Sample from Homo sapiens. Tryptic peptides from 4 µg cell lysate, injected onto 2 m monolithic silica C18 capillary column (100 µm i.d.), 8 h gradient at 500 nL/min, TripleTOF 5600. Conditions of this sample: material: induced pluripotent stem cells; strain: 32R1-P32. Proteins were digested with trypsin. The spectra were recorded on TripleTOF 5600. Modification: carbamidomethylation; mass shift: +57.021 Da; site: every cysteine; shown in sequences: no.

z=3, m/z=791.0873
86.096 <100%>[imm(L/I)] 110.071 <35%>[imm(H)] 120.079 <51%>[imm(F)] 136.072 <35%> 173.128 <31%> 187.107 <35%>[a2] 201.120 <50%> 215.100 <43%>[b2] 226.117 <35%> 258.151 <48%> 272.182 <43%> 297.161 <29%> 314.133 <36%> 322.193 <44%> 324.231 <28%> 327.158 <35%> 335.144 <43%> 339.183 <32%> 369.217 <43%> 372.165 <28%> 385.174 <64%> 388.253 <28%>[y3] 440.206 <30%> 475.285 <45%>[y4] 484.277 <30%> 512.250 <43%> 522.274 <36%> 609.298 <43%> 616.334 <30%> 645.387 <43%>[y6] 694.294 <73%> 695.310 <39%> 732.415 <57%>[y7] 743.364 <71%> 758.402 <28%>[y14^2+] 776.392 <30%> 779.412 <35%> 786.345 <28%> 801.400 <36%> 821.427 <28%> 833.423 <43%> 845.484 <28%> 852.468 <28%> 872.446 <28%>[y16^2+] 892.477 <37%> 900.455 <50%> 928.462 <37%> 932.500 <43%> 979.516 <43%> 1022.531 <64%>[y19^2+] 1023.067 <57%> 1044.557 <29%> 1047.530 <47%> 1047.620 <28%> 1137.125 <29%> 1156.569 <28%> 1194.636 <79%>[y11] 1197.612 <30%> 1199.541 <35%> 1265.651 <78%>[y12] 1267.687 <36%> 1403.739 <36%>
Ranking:
1. VDLSNVLDLHAFDSLSGISLQK, probability 90%
Modifications: none
Chemical formula: C105H171N27O35
Error: -1.3 ppm
Share of listed intensity explained: 28%
Cleavages seen: 10 of 21
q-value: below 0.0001
Order not shown by the fragments: V1-D2, S4-V6, L7-D8, L9-H10, F12-L15, G17-I18, L20-K22